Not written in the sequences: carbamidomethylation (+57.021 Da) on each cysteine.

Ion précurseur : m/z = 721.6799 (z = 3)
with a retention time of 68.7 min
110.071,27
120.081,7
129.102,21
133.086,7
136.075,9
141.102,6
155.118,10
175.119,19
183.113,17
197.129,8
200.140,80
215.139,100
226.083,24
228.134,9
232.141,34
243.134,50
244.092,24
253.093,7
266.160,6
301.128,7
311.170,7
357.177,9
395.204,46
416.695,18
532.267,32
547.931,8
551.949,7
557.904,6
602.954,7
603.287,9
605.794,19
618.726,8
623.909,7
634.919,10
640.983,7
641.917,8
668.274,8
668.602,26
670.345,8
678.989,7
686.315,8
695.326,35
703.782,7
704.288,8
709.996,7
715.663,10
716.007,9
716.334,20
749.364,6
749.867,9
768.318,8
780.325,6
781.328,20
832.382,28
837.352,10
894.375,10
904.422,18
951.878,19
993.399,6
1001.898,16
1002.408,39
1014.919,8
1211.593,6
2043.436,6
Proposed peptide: ENITDDHKHQIHYHYGR
Posterior probability: 99%
Monoisotopic mass: 2162.0042 Da; Explained intensity: 34%; Bonds covered: 9 of 16; Protein match: Interferon-induced protein with tetratricopeptide repeats 5 (IFIT5, Q13325); Location: 368-384; Taxon: Homo sapiens; Measured neutral mass: 2162.018 Da
Peaks accounted for: 110.071 H immonium; 136.075 Y immonium; 175.119 y1; 226.083 b2-H2O; 232.141 y2; 244.092 b2; 357.177 b3; 395.204 y3; 416.695 y6 2+; 532.267 y4; 602.954 y14 3+; 603.287 y14 3+ 13C; 605.794 y9 2+; 695.326 y5; 715.663 prec-H2O 3+; 716.007 prec-NH3 3+; 832.382 y6

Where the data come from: Sample species: Homo sapiens. Fragmented using HCD.